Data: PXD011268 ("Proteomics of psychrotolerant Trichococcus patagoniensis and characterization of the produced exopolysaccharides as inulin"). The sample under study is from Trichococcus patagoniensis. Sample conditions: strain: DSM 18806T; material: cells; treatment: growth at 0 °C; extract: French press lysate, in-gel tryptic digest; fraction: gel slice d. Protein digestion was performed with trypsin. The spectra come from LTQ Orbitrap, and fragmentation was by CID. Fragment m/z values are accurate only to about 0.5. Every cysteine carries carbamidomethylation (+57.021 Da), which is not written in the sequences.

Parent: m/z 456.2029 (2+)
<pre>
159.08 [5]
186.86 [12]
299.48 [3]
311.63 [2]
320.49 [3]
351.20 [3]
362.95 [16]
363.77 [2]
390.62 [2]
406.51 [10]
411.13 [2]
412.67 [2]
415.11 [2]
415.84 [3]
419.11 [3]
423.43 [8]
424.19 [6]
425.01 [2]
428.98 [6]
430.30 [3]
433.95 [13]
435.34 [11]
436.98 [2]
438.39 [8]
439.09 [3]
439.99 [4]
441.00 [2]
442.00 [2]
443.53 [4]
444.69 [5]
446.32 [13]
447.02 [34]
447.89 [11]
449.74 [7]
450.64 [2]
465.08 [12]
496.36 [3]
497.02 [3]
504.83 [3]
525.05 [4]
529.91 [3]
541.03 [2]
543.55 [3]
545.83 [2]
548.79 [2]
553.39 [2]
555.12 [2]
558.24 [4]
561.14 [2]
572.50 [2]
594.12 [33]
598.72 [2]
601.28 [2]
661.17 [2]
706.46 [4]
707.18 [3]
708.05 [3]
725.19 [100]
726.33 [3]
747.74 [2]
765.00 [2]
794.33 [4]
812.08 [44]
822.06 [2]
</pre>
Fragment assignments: y_4 465.08, y_5 +E 594.12, y_6 +M 725.19, y_6^2 362.95, y_7 +S 812.08, y_7^2 406.51, b_2 +VS 186.86, b_5 +MEN 561.14, y_6-H2O 707.18, b_4-H2O 428.98, a_2 159.08, a_4 419.11, y_6 isotope 726.33
Top candidate: VSMENGM[Oxidation]K [99%]
Modified residues: oxidation on M7
Molecular formula: C35H62N10O14S2
Mass error: +2.6 ppm
Share of listed intensity explained: 53%
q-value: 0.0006
From protein: Small ribosomal subunit protein uS11 (rpsK, A0A2T5IP70)
Protein positions: 72-79
Protein's organism: Trichococcus patagoniensis
Neutral mass: 910.391 Da